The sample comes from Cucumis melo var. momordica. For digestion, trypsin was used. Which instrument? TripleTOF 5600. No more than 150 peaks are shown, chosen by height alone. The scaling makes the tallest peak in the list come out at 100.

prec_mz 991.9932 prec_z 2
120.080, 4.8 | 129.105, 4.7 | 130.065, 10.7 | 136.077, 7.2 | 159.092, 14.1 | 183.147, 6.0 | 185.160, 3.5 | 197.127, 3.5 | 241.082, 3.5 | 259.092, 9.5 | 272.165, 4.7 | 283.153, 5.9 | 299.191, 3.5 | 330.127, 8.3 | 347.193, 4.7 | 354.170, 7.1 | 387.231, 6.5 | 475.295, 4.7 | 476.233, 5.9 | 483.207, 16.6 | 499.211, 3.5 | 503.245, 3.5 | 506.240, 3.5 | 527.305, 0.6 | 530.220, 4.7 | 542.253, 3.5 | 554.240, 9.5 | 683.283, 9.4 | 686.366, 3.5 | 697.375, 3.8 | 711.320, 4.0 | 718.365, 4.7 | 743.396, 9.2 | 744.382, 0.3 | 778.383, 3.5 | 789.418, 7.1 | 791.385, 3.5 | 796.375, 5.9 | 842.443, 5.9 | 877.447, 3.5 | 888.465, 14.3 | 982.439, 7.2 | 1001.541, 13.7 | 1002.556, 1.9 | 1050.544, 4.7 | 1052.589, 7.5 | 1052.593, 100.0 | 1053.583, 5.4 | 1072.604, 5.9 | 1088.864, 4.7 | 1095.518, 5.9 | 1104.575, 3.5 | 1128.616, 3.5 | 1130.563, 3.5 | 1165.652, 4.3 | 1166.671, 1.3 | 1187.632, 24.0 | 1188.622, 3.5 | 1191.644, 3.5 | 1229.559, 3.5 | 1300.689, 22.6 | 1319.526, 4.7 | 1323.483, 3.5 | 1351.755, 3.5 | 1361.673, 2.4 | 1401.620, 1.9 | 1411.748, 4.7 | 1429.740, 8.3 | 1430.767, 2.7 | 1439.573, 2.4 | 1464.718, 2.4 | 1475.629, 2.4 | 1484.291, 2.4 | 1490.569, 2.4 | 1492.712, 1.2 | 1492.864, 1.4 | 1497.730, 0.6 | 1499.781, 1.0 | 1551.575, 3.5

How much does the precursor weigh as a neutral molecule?
1981.972 Da, the result of (m/z minus 1.00728) times 2.

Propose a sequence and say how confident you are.
(pyro)-QLEEAEIDALVAEIEAEK (99%)

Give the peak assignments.
a2	197.127
internal EEA	330.127
y3	347.193
b3	354.170
y4	476.233
b4	483.207
b5	554.240
b6	683.283
y6	718.365
b7	796.375
y8	888.465
b9	982.439
y9	1001.541
y10	1072.604
b10	1095.518
y11	1187.632
y12	1300.689
y13-H2O	1411.748
y13	1429.740

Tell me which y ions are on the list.
y3, y4, y6, y8, y9, y10, y11, y12 and y13.

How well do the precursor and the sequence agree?
Since the calculated m/z is 991.9939, the error works out to -0.7 ppm.

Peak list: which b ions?
b3, b4, b5, b6, b7, b9 and b10.